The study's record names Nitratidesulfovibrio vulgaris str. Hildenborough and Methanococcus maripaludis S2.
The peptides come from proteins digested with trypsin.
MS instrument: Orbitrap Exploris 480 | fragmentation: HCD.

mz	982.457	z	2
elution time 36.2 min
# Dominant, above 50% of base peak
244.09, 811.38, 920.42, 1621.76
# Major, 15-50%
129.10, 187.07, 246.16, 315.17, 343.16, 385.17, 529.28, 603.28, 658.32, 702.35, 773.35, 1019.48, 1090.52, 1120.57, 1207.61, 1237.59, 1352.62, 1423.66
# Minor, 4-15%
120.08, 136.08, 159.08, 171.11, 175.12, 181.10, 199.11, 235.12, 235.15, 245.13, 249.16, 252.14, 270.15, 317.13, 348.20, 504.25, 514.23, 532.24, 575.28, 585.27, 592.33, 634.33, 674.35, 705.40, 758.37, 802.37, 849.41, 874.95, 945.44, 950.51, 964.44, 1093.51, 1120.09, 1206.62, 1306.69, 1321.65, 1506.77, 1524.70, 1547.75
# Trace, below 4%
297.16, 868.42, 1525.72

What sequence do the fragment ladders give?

In neutral form, the 2+ precursor at m/z 982.457 has a mass of 1962.899 Da.

The y ladder begins at 19.018 (water plus a proton) and is read from the C-terminus:
y1 175.12: +156.10 = R
y2 246.16: +71.04 = A
y 529.28: +283.12 = possibly P + W (order not shown)
y 658.32: +129.04 = E
y 773.35: +115.03 = D
y 920.42: +147.07 = F
y 1019.48: +99.06 = V
y 1090.52: +71.04 = A
y 1237.59: +147.07 = F
y 1352.62: +115.03 = D
y 1423.66: +71.04 = A
y 1524.70: +101.04 = T
y 1621.76: +97.06 = P
MH+ minus the last y ion: 342.15 = a stretch of undetermined residues

b ladder from the N-terminus, baseline proton = 1.007:
b 187.07: +186.06 = possibly W, or A + D, or E + G (order not shown)
b 244.09: +57.02 = G
b 343.16: +99.07 = V
b 945.44: +602.28 = a stretch of undetermined residues

Sequence with mass gaps: (186.06 Da)GVPTADFAVFDE(283.12 Da)AR.

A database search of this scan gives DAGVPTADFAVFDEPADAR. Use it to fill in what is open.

186.06 = DA (calculated 186.064)
283.12 = PAD (calculated 283.117)
Peptide mass: 1962.896 Da (calculated).

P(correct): 99%
Fragment assignments: y_1 175.12, y_2 246.16, y_5 529.28, y_6 658.32, y_7 773.35, y_8 920.42, y_9 1019.48, y_10 1090.52, y_11 1237.59, y_12 1352.62, y_13 1423.66, y_14 1524.70, y_15 1621.76, y_15²⁺ 811.38, b_2 187.07, b_3 244.09, b_4 343.16, b_10 945.44, y_15-H2O²⁺ 802.37, a_2 159.08, a_4 315.17, internal-AV 171.11, internal-PT-H2O 181.10, internal-PT 199.11, internal-PTA-H2O 252.14, internal-PTA 270.15, internal-PTAD 385.17, internal-PTADF 532.24, internal-PTADFA 603.28, imm(F) 120.08
Probably mixed in: TDLEGKNPLEYALQDMK/2 at m/z 982.99, with y_5 634.33, b_7 758.37, y_7 868.42, y_10 1207.61, y_11 1321.65, y_13 1506.77